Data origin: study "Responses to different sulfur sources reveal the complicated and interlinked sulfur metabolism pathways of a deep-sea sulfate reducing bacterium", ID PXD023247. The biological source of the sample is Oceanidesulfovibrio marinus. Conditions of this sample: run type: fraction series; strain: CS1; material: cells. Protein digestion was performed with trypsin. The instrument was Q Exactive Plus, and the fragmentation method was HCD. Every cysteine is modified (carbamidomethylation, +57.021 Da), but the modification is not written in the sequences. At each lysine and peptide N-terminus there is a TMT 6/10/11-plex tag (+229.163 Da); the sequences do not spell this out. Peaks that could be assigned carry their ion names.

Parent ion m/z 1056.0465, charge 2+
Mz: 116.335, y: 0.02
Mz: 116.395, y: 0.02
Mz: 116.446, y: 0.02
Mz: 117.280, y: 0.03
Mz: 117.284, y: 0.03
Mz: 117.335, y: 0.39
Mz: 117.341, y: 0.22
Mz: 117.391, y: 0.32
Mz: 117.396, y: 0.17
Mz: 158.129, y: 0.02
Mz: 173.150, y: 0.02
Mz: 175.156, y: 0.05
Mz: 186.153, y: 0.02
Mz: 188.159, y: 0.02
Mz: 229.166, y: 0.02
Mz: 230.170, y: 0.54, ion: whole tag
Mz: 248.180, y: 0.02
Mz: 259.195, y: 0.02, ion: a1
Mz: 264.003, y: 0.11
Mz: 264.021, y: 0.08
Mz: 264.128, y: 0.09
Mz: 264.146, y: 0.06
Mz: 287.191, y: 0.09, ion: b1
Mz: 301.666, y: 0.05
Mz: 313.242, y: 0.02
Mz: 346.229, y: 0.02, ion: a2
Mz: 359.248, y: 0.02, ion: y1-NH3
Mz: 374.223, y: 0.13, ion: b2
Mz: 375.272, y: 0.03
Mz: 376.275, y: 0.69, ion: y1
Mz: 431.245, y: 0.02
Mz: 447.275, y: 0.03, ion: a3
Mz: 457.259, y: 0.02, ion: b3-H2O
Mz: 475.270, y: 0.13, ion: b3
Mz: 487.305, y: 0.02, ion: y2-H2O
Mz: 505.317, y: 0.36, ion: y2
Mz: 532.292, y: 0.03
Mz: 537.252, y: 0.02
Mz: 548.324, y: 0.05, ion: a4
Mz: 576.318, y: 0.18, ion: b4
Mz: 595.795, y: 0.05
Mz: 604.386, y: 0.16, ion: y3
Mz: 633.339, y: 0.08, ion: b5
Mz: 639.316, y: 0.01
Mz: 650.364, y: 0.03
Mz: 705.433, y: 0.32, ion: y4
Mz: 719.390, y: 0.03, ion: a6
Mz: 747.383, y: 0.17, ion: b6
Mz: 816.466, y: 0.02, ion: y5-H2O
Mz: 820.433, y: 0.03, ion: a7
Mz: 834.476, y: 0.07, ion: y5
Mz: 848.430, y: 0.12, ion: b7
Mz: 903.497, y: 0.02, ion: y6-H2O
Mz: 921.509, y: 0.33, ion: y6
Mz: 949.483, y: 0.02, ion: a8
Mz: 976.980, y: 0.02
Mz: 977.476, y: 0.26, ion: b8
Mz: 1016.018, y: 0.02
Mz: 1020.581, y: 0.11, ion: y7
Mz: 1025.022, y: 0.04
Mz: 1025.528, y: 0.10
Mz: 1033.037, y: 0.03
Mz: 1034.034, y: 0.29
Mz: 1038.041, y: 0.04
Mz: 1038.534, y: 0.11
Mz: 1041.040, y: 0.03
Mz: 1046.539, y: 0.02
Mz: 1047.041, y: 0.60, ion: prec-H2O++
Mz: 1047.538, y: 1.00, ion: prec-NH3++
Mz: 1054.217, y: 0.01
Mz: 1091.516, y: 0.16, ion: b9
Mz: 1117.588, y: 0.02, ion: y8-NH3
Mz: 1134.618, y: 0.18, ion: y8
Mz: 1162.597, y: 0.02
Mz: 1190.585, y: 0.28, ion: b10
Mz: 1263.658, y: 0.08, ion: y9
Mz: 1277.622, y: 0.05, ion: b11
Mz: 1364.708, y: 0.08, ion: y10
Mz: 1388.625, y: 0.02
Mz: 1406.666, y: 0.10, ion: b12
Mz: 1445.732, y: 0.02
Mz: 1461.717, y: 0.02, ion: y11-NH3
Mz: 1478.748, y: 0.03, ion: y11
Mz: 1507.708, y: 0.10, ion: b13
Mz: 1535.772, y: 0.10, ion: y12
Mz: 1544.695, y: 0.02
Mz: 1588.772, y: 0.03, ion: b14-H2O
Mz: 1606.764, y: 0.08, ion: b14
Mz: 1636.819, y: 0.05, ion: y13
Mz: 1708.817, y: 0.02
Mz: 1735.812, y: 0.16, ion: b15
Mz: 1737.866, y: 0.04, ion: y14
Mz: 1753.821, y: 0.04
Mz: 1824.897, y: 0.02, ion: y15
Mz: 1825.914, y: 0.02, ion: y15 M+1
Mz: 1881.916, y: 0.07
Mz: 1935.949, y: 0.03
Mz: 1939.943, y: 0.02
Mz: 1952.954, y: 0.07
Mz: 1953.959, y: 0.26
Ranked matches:
1) GSTTGNTENVSETVEK	99%
Modified residues: only the fixed ones; Monoisotopic mass: 2110.0796 Da; Mass error: -0.5 ppm; Explained intensity: 69%; Cleavages seen: 15 of 15; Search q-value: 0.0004; From protein: Flavodoxin (DQK91_10335, A0A6P1ZH82); Location: 9-24; Taxon: Oceanidesulfovibrio marinus; Observed mass: 2110.078 Da; Specificity: one end was not made by the enzyme; Order not shown by the fragments: none